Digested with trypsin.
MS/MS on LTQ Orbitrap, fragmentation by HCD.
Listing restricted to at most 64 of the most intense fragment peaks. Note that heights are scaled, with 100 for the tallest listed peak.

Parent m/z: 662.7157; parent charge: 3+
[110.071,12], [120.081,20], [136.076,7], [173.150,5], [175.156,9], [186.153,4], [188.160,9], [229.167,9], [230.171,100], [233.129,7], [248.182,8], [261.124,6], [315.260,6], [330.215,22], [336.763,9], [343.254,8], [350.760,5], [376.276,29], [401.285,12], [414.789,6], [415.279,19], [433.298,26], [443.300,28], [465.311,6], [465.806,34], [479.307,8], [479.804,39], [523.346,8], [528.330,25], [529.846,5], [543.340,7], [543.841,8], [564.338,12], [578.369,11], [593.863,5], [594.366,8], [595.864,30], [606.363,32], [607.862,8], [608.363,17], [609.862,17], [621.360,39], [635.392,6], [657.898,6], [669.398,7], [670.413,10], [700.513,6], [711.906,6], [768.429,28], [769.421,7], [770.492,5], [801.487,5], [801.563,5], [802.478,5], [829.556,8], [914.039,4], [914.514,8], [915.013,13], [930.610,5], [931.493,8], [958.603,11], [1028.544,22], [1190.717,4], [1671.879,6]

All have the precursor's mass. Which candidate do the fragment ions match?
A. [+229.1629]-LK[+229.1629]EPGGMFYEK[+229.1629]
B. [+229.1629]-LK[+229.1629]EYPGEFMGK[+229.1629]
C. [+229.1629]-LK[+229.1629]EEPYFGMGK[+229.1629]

Answer: C, [+229.1629]-LK[+229.1629]EEPYFGMGK[+229.1629].

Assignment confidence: confident
Assignments:
mz,ion
120.08,Imm-F
136.08,Imm-Y
230.17,whole tag
315.26,a1
343.25,b1
350.76,b2++
376.28,y1
415.28,b3++
433.30,y2
479.80,b4++
528.33,b5++
564.34,y3
609.86,b6++
621.36,y4
700.51,b2
711.91,b8++
768.43,y5
801.56,a3
829.56,b3
930.61,a4
931.49,y6
958.60,b4
1028.54,y7